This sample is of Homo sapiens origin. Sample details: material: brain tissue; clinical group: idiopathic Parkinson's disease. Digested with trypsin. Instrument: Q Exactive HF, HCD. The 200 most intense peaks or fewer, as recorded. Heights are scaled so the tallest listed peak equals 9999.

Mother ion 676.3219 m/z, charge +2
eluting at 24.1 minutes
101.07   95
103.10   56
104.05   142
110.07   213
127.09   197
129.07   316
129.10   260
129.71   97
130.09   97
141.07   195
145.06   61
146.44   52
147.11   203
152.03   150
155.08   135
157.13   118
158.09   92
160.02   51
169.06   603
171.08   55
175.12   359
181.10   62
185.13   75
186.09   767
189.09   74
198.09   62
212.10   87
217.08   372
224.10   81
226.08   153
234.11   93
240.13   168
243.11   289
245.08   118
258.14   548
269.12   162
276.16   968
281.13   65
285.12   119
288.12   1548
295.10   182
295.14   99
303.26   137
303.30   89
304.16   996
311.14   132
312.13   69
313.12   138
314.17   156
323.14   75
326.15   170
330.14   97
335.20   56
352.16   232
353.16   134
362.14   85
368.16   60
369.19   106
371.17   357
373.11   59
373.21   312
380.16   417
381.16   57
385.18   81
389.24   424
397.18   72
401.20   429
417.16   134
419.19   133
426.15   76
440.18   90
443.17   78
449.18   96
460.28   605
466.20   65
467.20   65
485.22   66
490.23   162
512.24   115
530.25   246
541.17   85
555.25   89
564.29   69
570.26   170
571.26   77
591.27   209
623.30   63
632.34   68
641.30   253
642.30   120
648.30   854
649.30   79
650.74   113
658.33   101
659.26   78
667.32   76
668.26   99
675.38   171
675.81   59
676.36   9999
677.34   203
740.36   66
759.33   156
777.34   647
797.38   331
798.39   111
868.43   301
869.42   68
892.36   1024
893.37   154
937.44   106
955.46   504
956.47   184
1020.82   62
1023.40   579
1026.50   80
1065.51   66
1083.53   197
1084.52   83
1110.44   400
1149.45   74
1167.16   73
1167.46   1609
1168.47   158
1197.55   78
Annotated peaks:
101.07: imm Q
110.07: imm H
127.09: a2
129.07: y1-H2O
155.08: b2
217.08: y2-NH3
234.11: y2
269.12: b3
326.15: b4
353.16: y3-H2O
369.19: a5
371.17: y3
380.16: b5-NH3
381.16: b5-NH3 13C
397.18: b5
466.20: b6-H2O
555.25: b7
570.26: y5
571.26: y5 13C
623.30: y6-H2O
641.30: y6
642.30: y6 13C
667.32: p-H2O^2
740.36: y7
797.38: y8
798.39: y8 13C
868.43: y9
937.44: y10-H2O
955.46: y10
1026.50: y11
1065.51: y12-H2O
1083.53: y12
1197.55: y13
Best hit: GPNGASAGVAAQHSQ
Assignment confidence: 99%
Modifications: none; Error: +1.2 ppm; Matched intensity: 15%; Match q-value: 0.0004; Species: Homo sapiens; Measured neutral mass: 1350.629 Da